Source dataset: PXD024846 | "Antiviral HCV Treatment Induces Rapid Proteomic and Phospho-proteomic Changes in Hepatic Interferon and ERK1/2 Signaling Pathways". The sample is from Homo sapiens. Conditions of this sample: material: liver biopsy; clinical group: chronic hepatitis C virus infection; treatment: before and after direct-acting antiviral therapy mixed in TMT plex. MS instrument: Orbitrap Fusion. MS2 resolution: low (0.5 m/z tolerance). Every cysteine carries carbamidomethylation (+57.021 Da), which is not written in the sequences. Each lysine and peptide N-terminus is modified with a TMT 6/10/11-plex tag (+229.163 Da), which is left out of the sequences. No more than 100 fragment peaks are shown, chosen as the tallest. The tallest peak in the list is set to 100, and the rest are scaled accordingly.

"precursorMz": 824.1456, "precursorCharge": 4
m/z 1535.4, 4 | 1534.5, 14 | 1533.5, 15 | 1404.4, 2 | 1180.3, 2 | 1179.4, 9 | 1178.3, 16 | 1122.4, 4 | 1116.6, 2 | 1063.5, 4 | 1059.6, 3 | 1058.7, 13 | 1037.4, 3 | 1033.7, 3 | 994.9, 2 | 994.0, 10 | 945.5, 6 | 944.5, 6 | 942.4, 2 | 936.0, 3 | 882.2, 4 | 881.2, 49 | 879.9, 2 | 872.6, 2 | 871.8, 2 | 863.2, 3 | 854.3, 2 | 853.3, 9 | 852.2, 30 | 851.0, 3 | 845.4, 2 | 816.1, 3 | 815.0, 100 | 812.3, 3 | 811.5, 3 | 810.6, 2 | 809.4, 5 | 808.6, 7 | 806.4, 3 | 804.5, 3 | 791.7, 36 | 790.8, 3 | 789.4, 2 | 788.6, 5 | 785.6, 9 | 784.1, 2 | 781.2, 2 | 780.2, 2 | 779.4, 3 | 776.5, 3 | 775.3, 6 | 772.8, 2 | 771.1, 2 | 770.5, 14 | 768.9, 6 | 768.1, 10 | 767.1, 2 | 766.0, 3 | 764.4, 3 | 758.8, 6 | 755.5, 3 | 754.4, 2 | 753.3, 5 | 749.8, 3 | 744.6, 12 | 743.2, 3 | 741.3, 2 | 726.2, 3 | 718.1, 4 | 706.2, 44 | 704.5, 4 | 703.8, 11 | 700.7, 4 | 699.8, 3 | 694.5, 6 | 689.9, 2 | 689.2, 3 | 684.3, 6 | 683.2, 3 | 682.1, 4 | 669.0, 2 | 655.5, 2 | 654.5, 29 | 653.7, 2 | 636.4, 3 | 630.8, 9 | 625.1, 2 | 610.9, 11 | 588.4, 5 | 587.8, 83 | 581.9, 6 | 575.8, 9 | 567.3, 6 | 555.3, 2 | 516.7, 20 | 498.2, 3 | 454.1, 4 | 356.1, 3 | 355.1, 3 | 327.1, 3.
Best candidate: DNS[Phospho]PEPNDPEEPQEVSSTPSDKK
Confidence: 99%
Mods: phosphorylation on S3
Monoisotopic mass: 3292.5593 Da
Mass error: -1.8 ppm
Intensity explained: 60%
Protein's organism: Homo sapiens
Neutral mass: 3292.553 Da
Residues whose order the peaks leave open: D1-E5, P6-N7, P9-E10, P12-E14, S17-T18, P19-K23
Annotation:
- y18+++, 815.0
- y12+++, 587.8
- y12++, 881.2
- y15+++ or b4-NH3, 706.2
- b5, 852.2
- y8++, 654.5
- y5++, 516.7
- b8, 1178.3
- b11, 1533.5
- b11 isotope, 1534.5
- y15++, 1058.7
- y16+++, 744.6
- y7++, 610.9
- y9++, 703.8
- b15++, 994.0
- y13+++, 630.8
- b8 isotope, 1179.4
- b5 isotope, 853.3
- b7, 1063.5
- b10, 1404.4
- b4-H3PO4, 625.1